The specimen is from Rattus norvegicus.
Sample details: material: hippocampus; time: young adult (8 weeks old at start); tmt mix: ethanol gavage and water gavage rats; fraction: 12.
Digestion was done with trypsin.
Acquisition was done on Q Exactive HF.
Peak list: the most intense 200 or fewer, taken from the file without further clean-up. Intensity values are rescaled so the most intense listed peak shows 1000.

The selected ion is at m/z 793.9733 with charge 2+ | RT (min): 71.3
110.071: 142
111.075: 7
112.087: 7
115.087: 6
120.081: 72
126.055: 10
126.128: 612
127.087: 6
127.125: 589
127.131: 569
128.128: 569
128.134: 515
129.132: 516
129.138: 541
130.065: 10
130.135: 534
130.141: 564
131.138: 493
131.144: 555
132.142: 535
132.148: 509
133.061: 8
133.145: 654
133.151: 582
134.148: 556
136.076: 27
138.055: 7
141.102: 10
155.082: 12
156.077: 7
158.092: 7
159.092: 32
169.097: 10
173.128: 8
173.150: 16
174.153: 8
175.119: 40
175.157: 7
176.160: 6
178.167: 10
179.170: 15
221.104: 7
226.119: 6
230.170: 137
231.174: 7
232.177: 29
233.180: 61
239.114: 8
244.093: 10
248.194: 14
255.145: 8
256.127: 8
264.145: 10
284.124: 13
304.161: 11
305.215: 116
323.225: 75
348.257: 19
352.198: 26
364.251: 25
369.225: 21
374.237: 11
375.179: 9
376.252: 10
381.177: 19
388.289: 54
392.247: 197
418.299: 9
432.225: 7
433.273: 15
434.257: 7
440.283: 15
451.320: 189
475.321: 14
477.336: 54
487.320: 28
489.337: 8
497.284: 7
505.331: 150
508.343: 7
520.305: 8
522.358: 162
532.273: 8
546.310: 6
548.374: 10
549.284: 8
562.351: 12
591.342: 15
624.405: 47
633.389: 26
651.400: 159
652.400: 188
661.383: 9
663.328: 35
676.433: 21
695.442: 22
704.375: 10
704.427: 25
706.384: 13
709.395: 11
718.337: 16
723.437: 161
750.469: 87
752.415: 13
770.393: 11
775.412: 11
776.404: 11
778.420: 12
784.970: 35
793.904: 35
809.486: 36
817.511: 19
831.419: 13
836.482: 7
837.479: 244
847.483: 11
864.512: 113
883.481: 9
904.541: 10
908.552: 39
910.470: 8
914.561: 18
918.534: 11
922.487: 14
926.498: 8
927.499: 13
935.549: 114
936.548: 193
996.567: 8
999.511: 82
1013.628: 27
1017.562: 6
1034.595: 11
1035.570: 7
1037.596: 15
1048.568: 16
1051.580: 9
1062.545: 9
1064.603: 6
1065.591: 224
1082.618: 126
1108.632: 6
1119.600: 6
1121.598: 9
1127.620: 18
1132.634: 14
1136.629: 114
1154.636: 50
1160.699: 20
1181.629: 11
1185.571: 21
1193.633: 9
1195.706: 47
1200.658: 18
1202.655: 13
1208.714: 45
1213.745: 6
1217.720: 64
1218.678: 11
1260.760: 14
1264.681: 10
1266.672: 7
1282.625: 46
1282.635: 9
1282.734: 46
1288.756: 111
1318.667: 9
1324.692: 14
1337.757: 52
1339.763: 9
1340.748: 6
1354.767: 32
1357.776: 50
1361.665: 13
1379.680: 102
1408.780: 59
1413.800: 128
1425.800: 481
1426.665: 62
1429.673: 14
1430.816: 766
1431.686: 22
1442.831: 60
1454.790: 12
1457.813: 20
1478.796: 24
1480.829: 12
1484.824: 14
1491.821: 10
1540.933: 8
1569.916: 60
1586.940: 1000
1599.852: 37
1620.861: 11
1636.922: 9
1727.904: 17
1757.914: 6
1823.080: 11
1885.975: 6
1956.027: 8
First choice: (+304.21)-SIFANVEAK(+304.21)
P(correct): 99%
Modified residues: a TMTpro tag on the N-terminus and a TMTpro tag on K9; Chemical formula: C60[13C]14H121N13[15N]4O20; Share of listed intensity explained: 75%; Bonds covered: 8 of 8; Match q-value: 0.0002; Precursor neutral mass: 1585.932 Da; Stretches of unproven order: none
Assigned peaks: 120.081 F immonium, 126.128 reporter, 127.125 reporter, 127.131 reporter, 128.128 reporter, 128.134 reporter, 129.132 reporter, 129.138 reporter, 130.135 reporter, 130.141 reporter, 131.138 reporter, 131.144 reporter, 132.142 reporter, 132.148 reporter, 133.145 reporter, 133.151 reporter, 134.148 reporter, 305.215 whole tag, 364.251 a1, 392.247 b1, 432.225 internal-FANV, 451.320 y1, 477.336 a2, 487.320 b2-H2O, 505.331 b2, 522.358 y2, 624.405 a3, 633.389 y3-H2O, 651.400 y3, 652.400 b3, 695.442 a4, 723.437 b4, 750.469 y4, 784.970 precursor-H2O(2+), 809.486 a5, 837.479 b5, 847.483 y5-NH3, 864.512 y5, 908.552 a6, 918.534 b6-H2O, 935.549 y6, 936.548 b6, 1037.596 a7, 1048.568 b7-NH3, 1064.603 y7-H2O, 1065.591 b7, 1082.618 y7, 1108.632 a8, 1119.600 b8-NH3, 1136.629 b8, 1195.706 y8, 1586.940 precursor
Probably co-isolated: (+304.21)-QSALISWQPPR, charge 2, m/z 793.95; its peaks: 175.119 y1, 369.225 y3, 497.284 y4, 520.305 b2, 591.342 b3, 704.427 b4, 770.393 y6, 817.511 b5, 883.481 y7, 904.541 b6, 996.567 y8, 1154.636 y10, 1218.678 b8